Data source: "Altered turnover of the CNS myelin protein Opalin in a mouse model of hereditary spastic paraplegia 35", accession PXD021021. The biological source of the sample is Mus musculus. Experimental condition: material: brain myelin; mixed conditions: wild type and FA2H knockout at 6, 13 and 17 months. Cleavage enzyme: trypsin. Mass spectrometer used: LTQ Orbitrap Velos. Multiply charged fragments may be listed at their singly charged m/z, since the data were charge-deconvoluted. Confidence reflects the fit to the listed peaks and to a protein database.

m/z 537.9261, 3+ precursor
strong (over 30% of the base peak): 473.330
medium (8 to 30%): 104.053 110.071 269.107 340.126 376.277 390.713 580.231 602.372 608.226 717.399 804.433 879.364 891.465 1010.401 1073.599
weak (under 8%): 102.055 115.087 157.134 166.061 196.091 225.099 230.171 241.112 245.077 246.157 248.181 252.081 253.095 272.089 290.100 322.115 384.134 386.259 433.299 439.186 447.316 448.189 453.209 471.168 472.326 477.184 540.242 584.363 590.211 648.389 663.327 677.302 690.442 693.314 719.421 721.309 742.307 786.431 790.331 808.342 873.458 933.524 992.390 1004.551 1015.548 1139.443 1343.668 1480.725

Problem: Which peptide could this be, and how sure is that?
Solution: [Acetyl]-MSRPYDSMEPK[TMT6plex], probability 0.90

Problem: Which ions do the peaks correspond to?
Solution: 376.277 -> y1 | 473.330 -> y2 | 602.372 -> y3 | 677.302 -> b5 | 879.364 -> b7 | 1010.401 -> b8 | 1139.443 -> b9 | 584.363 -> y3-H2O | 992.390 -> b8-H2O | 102.055 -> imm. E | 104.053 -> imm. M | 230.171 -> whole tag

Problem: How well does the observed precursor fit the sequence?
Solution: Theory gives m/z 537.9285; the error is then -4.4 ppm.

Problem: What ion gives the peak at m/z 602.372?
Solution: The signal at m/z 602.372 is annotated y3: the last 3 residues (EPK), charge 1+.

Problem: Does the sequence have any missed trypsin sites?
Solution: No missed sites.

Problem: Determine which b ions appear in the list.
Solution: b5, b7, b8 and b9.